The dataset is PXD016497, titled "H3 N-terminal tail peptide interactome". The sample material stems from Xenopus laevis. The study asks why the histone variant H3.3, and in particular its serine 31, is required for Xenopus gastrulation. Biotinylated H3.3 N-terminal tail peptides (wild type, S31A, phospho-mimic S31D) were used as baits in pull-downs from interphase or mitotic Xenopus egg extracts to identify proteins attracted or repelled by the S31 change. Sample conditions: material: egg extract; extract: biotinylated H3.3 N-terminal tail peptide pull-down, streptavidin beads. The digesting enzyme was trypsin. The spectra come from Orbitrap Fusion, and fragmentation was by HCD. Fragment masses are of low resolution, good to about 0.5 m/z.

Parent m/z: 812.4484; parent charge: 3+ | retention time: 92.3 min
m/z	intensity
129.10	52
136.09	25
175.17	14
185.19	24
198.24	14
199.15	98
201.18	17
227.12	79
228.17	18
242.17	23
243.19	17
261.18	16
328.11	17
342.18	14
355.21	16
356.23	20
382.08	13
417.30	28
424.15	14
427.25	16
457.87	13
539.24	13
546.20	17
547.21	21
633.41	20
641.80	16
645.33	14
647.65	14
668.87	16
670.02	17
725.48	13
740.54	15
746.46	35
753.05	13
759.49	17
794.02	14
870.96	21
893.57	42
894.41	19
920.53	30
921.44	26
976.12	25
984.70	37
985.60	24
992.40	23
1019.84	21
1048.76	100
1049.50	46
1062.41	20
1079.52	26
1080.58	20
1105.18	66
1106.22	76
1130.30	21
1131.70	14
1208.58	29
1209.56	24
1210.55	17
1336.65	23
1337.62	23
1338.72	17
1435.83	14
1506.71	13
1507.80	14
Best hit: LLLGAGAVAYAVKESVFTVEGGQR, 99%
Elemental formula: C110H179N29O33; Error: +0.6 ppm; Protein match: Prohibitin (phb2.S, Q6DEB3); Protein's organism: Xenopus laevis; Residues the ladder does not order: G6-A7, A9-Y10, G21-Q23
Peak annotations: 136.09: imm. Y; 175.17: y1; 199.15: a2; 227.12: b2; 342.18: y3-18; 417.30: y4; 546.20: y5; 645.33: y6; 668.87: y12^2; 670.02: b14-18^2; 746.46: y7; 870.96: y16^2; 893.57: y8; 894.41: y8+i; 920.53: y17^2; 984.70: y19^2; 992.40: y9; 1019.84: y20^2; 1048.76: y21^2; 1062.41: y10-17; 1079.52: y10; 1080.58: y10+i; 1105.18: y22^2; 1208.58: y11; 1209.56: y11+i; 1336.65: y12; 1337.62: y12+i; 1435.83: y13; 1506.71: y14; 1507.80: y14+i